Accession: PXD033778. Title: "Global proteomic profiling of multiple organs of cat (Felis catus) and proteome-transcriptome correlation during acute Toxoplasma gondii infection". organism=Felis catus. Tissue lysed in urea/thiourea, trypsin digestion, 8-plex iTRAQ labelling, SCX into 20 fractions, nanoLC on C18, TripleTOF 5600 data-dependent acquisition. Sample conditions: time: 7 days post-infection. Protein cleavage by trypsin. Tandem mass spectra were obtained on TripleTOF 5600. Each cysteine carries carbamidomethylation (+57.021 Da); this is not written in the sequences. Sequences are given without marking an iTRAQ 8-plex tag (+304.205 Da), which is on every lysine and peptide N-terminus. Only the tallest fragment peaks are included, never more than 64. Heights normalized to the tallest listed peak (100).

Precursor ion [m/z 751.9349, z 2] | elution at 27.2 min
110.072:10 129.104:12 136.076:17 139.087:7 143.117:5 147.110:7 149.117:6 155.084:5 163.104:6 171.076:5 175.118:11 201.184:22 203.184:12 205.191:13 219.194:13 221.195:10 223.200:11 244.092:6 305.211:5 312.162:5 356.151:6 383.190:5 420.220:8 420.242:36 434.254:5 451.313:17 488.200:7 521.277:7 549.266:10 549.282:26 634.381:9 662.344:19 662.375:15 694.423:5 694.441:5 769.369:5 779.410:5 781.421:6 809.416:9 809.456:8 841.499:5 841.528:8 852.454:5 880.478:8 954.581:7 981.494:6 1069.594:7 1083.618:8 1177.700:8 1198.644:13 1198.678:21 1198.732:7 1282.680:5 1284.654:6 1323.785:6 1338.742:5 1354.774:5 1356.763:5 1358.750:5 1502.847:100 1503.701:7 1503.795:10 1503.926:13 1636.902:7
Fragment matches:
y1	451.313
y4	694.441
y5	841.499
y6	954.581
y7	1083.618
b1	420.242
b2	549.282
b3	662.375
b5	880.478
a2	521.277
a3	634.381
cleaved tag	305.211
Best hit: DEIFATAK
Confidence: 0.99
Modifications: only the fixed ones
Elemental formula: C54[13C]14H111N15[15N]2O20
Monoisotopic mass: 1501.8602 Da
Precursor mass error: -3.3 ppm
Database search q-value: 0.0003
Source protein: Myosin heavy chain 11 (MYH11, A0ABI7XLU1)
Protein positions: 1676-1683
Taxon: Felis catus